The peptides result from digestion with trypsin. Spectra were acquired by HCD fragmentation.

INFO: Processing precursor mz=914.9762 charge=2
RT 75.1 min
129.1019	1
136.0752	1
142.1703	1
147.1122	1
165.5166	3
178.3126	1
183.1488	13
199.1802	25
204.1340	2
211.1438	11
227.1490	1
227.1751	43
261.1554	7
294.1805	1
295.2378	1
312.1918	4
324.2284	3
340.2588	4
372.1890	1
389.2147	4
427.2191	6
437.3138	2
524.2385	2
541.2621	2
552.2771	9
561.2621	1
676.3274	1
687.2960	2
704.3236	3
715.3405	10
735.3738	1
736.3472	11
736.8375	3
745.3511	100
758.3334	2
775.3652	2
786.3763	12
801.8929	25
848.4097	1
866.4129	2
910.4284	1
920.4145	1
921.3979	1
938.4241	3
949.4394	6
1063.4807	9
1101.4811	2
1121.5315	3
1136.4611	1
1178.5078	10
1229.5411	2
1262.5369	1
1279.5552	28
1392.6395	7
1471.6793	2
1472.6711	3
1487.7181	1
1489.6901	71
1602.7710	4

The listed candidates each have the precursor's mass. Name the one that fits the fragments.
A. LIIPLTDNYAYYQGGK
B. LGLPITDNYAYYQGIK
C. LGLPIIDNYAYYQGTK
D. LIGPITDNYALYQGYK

Answer: A

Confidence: near certain, 99%
Ions assigned:
129.1019 y1-H2O
136.0752 immonium Y
147.1122 y1
183.1488 int. IP-CO
199.1802 a2
204.1340 y2
211.1438 int. IP
227.1751 b2
261.1554 y3
294.1805 int. PLT-H2O
312.1918 int. PLT
324.2284 int. IIP
340.2588 b3
372.1890 y4-NH3
389.2147 y4
427.2191 int. PLTD
437.3138 b4
541.2621 int. PLTDN
552.2771 y5
704.3236 int. PLTDNY
715.3405 y6
736.3472 y13-H2O++
736.8375 y13-NH3++
745.3511 y13++
786.3763 y7
801.8929 y14++
949.4394 y8
1063.4807 y9
1178.5078 y10
1262.5369 y11-NH3
1279.5552 y11
1392.6395 y12
1471.6793 y13-H2O
1472.6711 y13-NH3
1489.6901 y13
1602.7710 y14